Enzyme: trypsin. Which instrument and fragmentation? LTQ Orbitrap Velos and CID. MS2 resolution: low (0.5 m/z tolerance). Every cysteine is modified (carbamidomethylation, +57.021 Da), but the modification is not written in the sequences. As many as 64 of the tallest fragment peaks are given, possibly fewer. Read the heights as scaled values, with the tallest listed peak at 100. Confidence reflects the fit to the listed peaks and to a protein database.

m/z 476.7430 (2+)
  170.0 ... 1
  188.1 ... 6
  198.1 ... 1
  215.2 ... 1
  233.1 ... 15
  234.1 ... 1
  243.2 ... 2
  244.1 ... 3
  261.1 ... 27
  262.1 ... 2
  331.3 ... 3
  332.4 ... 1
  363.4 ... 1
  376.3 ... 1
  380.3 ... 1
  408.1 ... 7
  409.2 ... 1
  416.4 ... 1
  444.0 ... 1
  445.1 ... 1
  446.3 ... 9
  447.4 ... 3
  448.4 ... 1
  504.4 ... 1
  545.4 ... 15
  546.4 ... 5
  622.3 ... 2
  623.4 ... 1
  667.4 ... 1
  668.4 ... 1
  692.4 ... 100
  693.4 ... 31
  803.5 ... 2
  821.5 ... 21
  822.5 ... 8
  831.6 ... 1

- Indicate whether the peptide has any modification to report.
  Yes, as follows: oxidation on M1.

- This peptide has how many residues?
  Length: 8 residues.

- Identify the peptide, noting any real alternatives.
  M(+15.99)LVFDPSK
Chance of being right: 0.85
Next best: M(+15.99)LFVDPSK (0.05)

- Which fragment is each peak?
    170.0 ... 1 [?]
  188.1 ... 6 [?]
  198.1 ... 1 [?]
  215.2 ... 1 [?]
  233.1 ... 15 [a2]
  234.1 ... 1 [?]
  243.2 ... 2 [b2-H2O]
  244.1 ... 3 [b2-NH3]
  261.1 ... 27 [b2]
  262.1 ... 2 [?]
  331.3 ... 3 [y3]
  332.4 ... 1 [?]
  363.4 ... 1 [?]
  376.3 ... 1 [?]
  380.3 ... 1 [?]
  408.1 ... 7 [?]
  409.2 ... 1 [?]
  416.4 ... 1 [?]
  444.0 ... 1 [?]
  445.1 ... 1 [?]
  446.3 ... 9 [y4]
  447.4 ... 3 [y4 13C]
  448.4 ... 1 [?]
  504.4 ... 1 [?]
  545.4 ... 15 [?]
  546.4 ... 5 [?]
  622.3 ... 2 [?]
  623.4 ... 1 [?]
  667.4 ... 1 [?]
  668.4 ... 1 [?]
  692.4 ... 100 [y6]
  693.4 ... 31 [y6 13C]
  803.5 ... 2 [?]
  821.5 ... 21 [?]
  822.5 ... 8 [?]
  831.6 ... 1 [?]

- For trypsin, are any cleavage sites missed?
  Zero.